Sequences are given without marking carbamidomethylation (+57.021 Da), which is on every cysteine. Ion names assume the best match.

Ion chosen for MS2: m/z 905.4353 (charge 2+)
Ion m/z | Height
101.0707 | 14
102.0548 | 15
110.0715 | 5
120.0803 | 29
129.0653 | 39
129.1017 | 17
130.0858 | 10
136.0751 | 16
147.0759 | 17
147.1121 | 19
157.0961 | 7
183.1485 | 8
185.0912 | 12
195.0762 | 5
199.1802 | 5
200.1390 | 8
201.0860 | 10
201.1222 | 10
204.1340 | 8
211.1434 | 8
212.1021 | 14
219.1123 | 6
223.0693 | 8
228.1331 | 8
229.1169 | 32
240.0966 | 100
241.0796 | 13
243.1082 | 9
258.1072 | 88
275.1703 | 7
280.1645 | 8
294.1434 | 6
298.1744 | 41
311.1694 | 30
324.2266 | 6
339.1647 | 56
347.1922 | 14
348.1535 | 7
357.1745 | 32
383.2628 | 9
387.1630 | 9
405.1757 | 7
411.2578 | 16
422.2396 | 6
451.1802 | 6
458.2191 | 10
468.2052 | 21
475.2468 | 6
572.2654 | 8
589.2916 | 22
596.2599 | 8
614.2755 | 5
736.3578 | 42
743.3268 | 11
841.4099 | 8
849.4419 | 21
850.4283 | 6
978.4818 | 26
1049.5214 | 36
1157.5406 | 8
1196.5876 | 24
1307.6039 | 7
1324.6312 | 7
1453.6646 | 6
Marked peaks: 101.0707 Imm-Q; 102.0548 a1; 120.0803 Imm-F; 129.1017 y1-H2O; 130.0858 y1-NH3; 147.1121 y1; 200.1390 int QV-CO; 201.0860 int AE; 201.1222 int VE-CO; 219.1123 int FA; 228.1331 int QV; 229.1169 int VE; 240.0966 b2-H2O; 241.0796 b2-NH3; 243.1082 int NQ; 258.1072 b2; 339.1647 b3-H2O; 347.1922 y3; 348.1535 int FAE; 357.1745 b3; 387.1630 int EQF-H2O; 405.1757 int EQF; 458.2191 y4-NH3; 468.2052 b4-H2O; 475.2468 y4; 572.2654 y5-NH3; 589.2916 y5; 596.2599 b5-H2O; 614.2755 b5; 736.3578 y6; 743.3268 b6-H2O; 849.4419 y7; 978.4818 y8; 1049.5214 y9; 1196.5876 y10
Likeliest peptide: EQVEQFAEIFNQAEK [99%]
Formula: C80H120N20O28; Precursor error: -1.1 ppm; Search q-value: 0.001

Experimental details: Digestion protease: trypsin. Tandem mass spectra were obtained on Q Exactive. Note that fragments of known charge are reported as if singly charged.